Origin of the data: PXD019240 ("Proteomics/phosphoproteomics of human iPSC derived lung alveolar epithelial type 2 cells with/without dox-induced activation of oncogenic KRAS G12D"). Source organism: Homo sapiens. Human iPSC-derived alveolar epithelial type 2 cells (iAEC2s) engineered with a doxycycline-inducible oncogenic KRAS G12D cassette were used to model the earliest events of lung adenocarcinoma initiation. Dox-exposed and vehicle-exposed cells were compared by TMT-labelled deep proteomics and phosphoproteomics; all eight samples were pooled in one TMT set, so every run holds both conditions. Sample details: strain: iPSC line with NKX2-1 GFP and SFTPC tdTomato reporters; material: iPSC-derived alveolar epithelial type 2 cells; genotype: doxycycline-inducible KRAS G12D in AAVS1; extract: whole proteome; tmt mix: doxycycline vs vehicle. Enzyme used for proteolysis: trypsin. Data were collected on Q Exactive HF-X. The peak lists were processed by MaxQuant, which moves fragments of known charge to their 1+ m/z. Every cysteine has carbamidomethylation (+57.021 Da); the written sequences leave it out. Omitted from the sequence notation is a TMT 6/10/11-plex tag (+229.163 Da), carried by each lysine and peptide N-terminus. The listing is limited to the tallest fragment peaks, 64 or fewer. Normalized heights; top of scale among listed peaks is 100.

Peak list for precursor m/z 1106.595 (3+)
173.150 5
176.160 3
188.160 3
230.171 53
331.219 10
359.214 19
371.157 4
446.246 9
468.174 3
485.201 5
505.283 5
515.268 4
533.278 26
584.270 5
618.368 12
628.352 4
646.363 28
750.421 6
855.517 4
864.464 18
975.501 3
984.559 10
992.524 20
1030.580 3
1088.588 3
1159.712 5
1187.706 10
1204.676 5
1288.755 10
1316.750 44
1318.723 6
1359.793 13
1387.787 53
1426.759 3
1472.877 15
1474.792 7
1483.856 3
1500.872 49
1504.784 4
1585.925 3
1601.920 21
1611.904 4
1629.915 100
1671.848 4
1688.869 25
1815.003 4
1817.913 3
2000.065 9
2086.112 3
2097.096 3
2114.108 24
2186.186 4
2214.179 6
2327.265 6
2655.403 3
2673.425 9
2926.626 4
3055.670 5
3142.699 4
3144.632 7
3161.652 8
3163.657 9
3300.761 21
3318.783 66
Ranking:
  ESSLPSKEALEPSGENVIQNKESTG - high
Mods: only the fixed ones
Elemental formula: C133[13C]12H240N33[15N]3O51
Monoisotopic mass: 3316.7607 Da
Share of listed intensity explained: 77%
Bond coverage: 15 of 24
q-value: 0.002
Protein: Erlin-1 (ERLIN1, O75477)
Residues: 324-348
Protein's organism: Homo sapiens
Precursor neutral mass: 3316.763 Da
Residues whose order the peaks leave open: P5-K7, P12-S13, G14-E15, V17-I18, K21-G25
Assignments: 230.171 tag ion; 331.219 a1; 359.214 b1; 371.157 EPSG internal; 446.246 b2; 485.201 PSGEN internal; 505.283 a3; 515.268 b3-H2O; 533.278 b3; 584.270 PSGENV internal; 618.368 a4; 628.352 b4-H2O; 646.363 b4; 750.421 y5; 855.517 PSKEAL internal; 864.464 y6; 975.501 y7-NH3; 992.524 y7; 1088.588 y8-NH3; 1159.712 a7; 1187.706 b7; 1204.676 y9; 1288.755 a8; 1316.750 b8; 1318.723 y10; 1359.793 a9; 1387.787 b9; 1472.877 a10; 1483.856 b10-NH3; 1500.872 b10; 1504.784 y12; 1601.920 a11; 1611.904 b11-H2O; 1629.915 b11; 1671.848 y14-NH3; 1688.869 y14; 1817.913 y15; 2000.065 b15; 2086.112 a16; 2097.096 b16-NH3; 2114.108 b16; 2655.403 y21-NH3